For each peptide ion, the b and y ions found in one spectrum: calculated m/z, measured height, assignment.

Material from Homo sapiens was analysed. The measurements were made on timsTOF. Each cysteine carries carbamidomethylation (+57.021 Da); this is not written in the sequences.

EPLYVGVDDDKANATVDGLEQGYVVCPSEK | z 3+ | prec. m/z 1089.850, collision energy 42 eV
363.19(0.42) = y_3
460.24(0.55) = y_4
503.25(0.55) = b_4
602.32(0.61) = b_5
620.27(0.46) = y_5
648.30(0.78) = y_11²⁺
659.34(0.27) = b_6
719.34(0.25) = y_6
758.41(0.42) = b_7
790.87(1.00) = y_14²⁺
818.41(0.33) = y_7
844.41(0.62) = b_16²⁺
901.93(0.26) = b_17²⁺
930.44(0.48) = b_18²⁺
981.47(0.41) = y_8
983.46(0.53) = y_18²⁺
986.98(0.40) = b_19²⁺
1038.49(0.13) = y_9
1051.50(0.10) = b_20²⁺
1140.54(0.56) = y_21²⁺
1144.04(0.30) = b_22²⁺
1166.55(0.31) = y_10
1275.11(0.30) = b_24²⁺
1295.59(0.26) = y_11
1302.62(0.14) = b_12
1324.64(0.38) = b_25²⁺
1333.62(0.26) = y_25²⁺
1383.15(0.46) = y_26²⁺
1404.66(0.29) = b_26²⁺
1408.68(0.28) = y_12
1679.79(0.25) = y_15

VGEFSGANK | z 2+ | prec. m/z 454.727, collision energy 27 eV
261.16(0.11) = y_2
332.19(0.23) = y_3
389.21(0.23) = y_4
433.21(0.12) = b_4
476.25(0.44) = y_5
623.31(0.52) = y_6
752.36(0.23) = y_7
809.38(1.00) = y_8

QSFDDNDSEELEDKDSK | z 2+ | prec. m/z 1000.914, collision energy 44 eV
477.27(0.65) = y_4
478.19(0.62) = b_4
707.26(1.00) = b_6
721.34(0.55) = y_6
834.42(0.24) = y_7
1092.51(0.99) = y_9
1294.56(0.45) = y_11

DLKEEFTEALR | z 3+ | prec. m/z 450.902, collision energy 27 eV
288.20(0.30) = y_2
359.24(0.30) = y_3
486.26(0.24) = b_4
488.28(1.00) = y_4
561.79(0.41) = y_9²⁺
589.33(0.85) = y_5
615.30(0.39) = b_5
736.40(0.29) = y_6
762.37(0.40) = b_6
863.41(0.44) = b_7
994.48(0.21) = y_8

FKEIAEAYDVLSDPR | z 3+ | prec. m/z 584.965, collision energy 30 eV
272.17(1.00) = y_2
276.17(0.17) = b_2
294.16(0.22) = y_5²⁺
387.20(0.12) = y_3
395.21(0.30) = b_7²⁺
401.21(0.33) = y_7²⁺
405.21(0.11) = b_3
474.23(0.47) = y_4
476.74(0.38) = b_8²⁺
518.30(0.34) = b_4
587.31(0.68) = y_5
589.33(0.22) = b_5
686.38(0.05) = y_6
718.38(0.14) = b_6
789.41(0.50) = b_7
801.41(0.40) = y_7
803.41(0.14) = y_14²⁺
952.48(0.20) = b_8
964.47(0.16) = y_8
1067.50(0.20) = b_9
1166.57(0.16) = b_10

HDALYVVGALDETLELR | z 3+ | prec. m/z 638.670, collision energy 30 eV
428.22(0.72) = b_8²⁺
437.21(0.83) = b_4
600.28(0.95) = b_5
631.38(0.82) = y_5
699.35(1.00) = b_6
875.45(0.47) = y_7
926.47(0.51) = b_9
988.53(0.24) = y_8

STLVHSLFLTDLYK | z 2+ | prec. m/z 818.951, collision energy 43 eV
302.17(0.43) = b_3
310.18(0.59) = y_2
401.24(0.47) = b_4
423.26(0.95) = y_3
538.29(0.29) = y_4
538.30(0.55) = b_5
625.33(0.50) = b_6
639.33(0.64) = y_5
738.41(0.48) = b_7
752.42(0.20) = y_6
885.48(0.50) = b_8
899.49(1.00) = y_7
998.57(0.26) = b_9
1012.57(0.45) = y_8
1099.60(0.75) = y_9
1099.61(0.31) = b_10
1214.64(0.29) = b_11
1236.66(0.52) = y_10
1335.73(0.43) = y_11

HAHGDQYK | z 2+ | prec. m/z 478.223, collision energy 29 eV
438.23(0.70) = y_3
518.21(1.00) = b_5
553.26(0.43) = y_4
610.28(0.52) = y_5
646.27(0.65) = b_6
747.34(0.74) = y_6
809.33(0.39) = b_7
818.38(0.41) = y_7

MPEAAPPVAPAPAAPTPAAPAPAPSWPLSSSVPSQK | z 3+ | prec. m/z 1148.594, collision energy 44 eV
358.14(1.00) = b_3
459.26(0.55) = y_4
500.22(0.38) = b_5
558.32(0.41) = y_5
645.36(0.62) = y_6
700.36(0.36) = y_13²⁺
732.39(0.34) = y_7
735.88(0.34) = y_14²⁺
784.41(0.82) = y_15²⁺
793.39(0.54) = b_8
819.42(0.21) = y_8
819.93(0.36) = y_16²⁺
864.43(0.52) = b_9
868.45(0.66) = y_17²⁺
903.97(0.73) = y_18²⁺
932.50(0.22) = y_9
988.02(0.43) = y_20²⁺
1029.56(0.28) = y_10
1032.52(0.46) = b_11
1087.07(0.66) = y_22²⁺
1122.59(0.38) = y_23²⁺
1200.61(0.36) = b_13
1206.63(0.45) = y_25²⁺
1271.65(0.47) = b_14
1290.68(0.42) = y_27²⁺
1326.20(0.31) = y_28²⁺
1399.72(0.53) = y_13
1469.75(0.41) = b_16
1470.76(0.06) = y_14
1638.85(0.31) = y_16